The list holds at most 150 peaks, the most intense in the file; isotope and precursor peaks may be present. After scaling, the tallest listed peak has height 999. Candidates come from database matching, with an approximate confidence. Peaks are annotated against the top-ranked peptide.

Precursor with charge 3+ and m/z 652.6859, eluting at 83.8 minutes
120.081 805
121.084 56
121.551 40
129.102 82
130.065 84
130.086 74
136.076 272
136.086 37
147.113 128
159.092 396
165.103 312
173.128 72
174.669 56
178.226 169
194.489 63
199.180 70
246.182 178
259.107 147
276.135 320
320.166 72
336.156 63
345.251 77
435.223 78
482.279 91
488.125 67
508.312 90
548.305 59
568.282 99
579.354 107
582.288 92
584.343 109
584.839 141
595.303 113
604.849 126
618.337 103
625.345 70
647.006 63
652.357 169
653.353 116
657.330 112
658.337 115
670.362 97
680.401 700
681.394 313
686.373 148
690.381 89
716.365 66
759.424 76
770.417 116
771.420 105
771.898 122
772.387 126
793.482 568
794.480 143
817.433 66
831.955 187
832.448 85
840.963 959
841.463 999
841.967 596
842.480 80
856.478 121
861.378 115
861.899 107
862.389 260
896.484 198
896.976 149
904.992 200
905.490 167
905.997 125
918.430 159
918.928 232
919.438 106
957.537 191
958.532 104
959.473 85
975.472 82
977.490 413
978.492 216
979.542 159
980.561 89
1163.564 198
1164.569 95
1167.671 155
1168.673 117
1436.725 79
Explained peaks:
147.113 → y1 +K
246.182 → y2 +V
345.251 → y3 +V
173.128 → y3++
508.312 → y4 +Y
579.354 → y5 +A
680.401 → y6 +T
793.482 → y7 +L
759.424 → y13++
840.963 → y14++ +Y
904.992 → y15++ +Q
276.135 → b2 +FQ
595.303 → b4 +YR
977.490 → b8
1163.564 → b9 +W
582.288 → b9++
129.102 → y1-H2O
130.086 → y1-NH3
831.955 → y14-H2O++
896.484 → y15-NH3++
259.107 → b2-NH3
772.387 → b6-NH3
959.473 → b8-H2O
716.365 → b12-NH3++
647.006 → precursor-NH3+++
336.156 → int. TAY
435.223 → int. TAYV
120.081 → imm. F
136.076 → imm. Y
159.092 → imm. W
121.084 → imm. F isotope
794.480 → y7 isotope
841.463 → y14++ isotope
841.967 → y14++ 2nd isotope
905.490 → y15++ isotope
905.997 → y15++ 2nd isotope
978.492 → b8 isotope
1164.569 → b9 isotope
Leading candidate: FQYRPPSTWLTAYVVK - almost certain
Calculated mass: 1955.0305 Da | Error: +2.7 ppm | Intensity explained: 62% | Backbone bonds with an ion: 12 of 15 | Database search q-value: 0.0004 | Protein: Complement C3 (C3, Q2UVX4) | Position in protein: 1068-1083 | Organism: Bos taurus | Specificity: one end was not made by the enzyme

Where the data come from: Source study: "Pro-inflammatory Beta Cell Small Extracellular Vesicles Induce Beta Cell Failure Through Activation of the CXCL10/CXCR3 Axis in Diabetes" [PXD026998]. Taxonomy: Mus musculus. Conditions of this sample: strain: MIN6; material: small extracellular vesicles from beta cells; treatment: pro-inflammatory cytokines. Proteolysis was carried out with trypsin. Note that the data were acquired on Orbitrap Fusion Lumos with HCD fragmentation.